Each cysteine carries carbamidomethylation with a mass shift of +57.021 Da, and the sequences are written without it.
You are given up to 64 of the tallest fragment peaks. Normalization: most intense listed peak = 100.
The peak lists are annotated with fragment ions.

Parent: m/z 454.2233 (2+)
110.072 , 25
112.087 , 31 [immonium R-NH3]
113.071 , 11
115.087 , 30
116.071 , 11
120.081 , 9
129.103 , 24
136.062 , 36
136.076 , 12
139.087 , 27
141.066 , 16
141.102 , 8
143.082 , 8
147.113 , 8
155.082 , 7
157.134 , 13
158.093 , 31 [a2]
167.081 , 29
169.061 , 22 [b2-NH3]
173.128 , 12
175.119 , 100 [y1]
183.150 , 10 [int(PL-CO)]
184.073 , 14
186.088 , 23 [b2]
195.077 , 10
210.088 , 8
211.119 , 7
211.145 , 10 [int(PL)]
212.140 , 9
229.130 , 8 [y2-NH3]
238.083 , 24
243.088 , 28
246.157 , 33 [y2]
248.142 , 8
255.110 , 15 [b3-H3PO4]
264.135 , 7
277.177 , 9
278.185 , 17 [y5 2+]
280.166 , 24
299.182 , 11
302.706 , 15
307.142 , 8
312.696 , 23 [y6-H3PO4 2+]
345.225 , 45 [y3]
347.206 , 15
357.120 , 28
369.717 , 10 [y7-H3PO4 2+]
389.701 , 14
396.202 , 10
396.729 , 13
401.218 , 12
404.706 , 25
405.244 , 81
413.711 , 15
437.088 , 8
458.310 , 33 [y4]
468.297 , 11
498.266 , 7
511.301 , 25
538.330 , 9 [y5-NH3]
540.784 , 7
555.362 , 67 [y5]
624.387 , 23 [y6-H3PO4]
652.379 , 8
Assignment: ANS(+79.97)PLVAR 99%
Formula: C35H63N12O14P
Calculated mass: 906.4324 Da
Precursor mass error: -0.4 ppm
Explained intensity: 41%
Neutral mass: 906.432 Da
Order not fixed by the main ion series: A1-N2

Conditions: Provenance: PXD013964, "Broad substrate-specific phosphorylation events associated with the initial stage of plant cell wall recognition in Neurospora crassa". Biological source: Neurospora crassa. Sample details: strain: FGSC 2489; genotype: wild type; medium: Vogel's salts, pre-grown on 2% sucrose; treatment: D-xylose; dose: 2 mM; time: 2 minute; extract: IMAC phosphopeptide enrichment. The instrument was Q Exactive.